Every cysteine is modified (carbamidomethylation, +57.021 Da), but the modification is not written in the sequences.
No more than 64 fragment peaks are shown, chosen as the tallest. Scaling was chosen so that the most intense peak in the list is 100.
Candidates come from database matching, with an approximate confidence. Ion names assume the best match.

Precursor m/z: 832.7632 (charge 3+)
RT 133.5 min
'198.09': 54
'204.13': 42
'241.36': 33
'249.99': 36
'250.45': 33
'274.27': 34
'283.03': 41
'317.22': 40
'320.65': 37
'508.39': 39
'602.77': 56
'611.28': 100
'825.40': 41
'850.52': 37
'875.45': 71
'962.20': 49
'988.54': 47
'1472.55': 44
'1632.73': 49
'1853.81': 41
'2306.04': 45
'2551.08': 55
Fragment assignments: y2 at 204.13, y3 at 317.22, y9 at 875.45, y10 at 988.54, b10-H2O²⁺ at 611.28
Top candidate: EELHDTLWNTAVVISNSGNVLGK, 60%

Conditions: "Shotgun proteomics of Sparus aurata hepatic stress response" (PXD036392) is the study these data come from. The sample analysed here came from Sparus aurata. Sample details: material: liver; trial: overcrowding; time: 54 days. The digest was prepared with trypsin. Run on Q Exactive.